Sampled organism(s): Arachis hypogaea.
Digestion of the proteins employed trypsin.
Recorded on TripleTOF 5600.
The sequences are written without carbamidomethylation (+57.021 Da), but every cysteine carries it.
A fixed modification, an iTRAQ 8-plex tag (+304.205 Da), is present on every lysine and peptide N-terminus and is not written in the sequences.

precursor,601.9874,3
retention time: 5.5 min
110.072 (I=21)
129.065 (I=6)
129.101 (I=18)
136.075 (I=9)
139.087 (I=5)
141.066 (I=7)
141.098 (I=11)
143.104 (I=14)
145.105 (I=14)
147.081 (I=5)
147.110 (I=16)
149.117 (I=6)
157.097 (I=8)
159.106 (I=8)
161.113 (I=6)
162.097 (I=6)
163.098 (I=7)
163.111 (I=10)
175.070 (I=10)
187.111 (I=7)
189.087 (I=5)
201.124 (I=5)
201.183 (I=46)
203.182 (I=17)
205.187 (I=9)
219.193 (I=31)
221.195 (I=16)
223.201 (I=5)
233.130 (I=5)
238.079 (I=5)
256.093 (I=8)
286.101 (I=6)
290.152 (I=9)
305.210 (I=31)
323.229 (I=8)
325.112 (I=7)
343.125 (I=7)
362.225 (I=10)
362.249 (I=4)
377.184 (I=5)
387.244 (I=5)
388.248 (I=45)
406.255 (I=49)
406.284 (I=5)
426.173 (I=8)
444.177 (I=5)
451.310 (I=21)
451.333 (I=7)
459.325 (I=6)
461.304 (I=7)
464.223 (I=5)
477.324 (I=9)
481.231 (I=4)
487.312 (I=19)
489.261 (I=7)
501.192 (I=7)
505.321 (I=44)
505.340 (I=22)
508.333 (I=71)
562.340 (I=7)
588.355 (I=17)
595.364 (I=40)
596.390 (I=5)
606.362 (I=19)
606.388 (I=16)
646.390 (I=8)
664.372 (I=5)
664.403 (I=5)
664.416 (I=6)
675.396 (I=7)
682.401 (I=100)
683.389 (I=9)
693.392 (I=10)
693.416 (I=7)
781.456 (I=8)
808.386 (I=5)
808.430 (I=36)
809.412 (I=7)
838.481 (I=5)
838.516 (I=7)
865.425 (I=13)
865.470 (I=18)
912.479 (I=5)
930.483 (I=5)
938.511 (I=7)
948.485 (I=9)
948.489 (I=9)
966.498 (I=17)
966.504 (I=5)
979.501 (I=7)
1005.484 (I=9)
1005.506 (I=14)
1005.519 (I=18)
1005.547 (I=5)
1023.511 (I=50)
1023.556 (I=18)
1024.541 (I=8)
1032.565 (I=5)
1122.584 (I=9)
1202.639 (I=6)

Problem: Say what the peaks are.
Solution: [(451.31, "y1 +K"), (508.33, "y2 +G"), (595.36, "y3 +S"), (682.40, "y4 +S"), (781.46, "y5 +V"), (838.48, "y6 +G"), (406.26, "b1 +T"), (505.32, "b2 +V"), (606.36, "b3 +T"), (693.42, "b4 +S"), (808.43, "b5 +D"), (865.47, "b6 +G"), (966.50, "b7 +T"), (1023.51, "b8 +G"), (1122.58, "b9 +V"), (664.40, "y4-H2O"), (487.31, "b2-H2O"), (588.36, "b3-H2O"), (675.40, "b4-H2O"), (948.49, "b7-H2O"), (1005.52, "b8-H2O"), (477.32, "a2"), (129.10, "int. GV-CO"), (157.10, "int. GV"), (175.07, "int. SS"), (189.09, "int. TS"), (305.21, "intact tag")]

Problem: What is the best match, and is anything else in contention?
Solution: TVTSDGTGVSSGK (confident, 99%)

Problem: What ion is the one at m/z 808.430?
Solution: m/z 808.430, ion b5, the first 5 residues (TVTSD), charge 1+.

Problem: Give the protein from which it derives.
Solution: DUF5110 domain-containing protein (Ahy_Scaffold1g107315, A0A444WVB5), residues 75 to 87.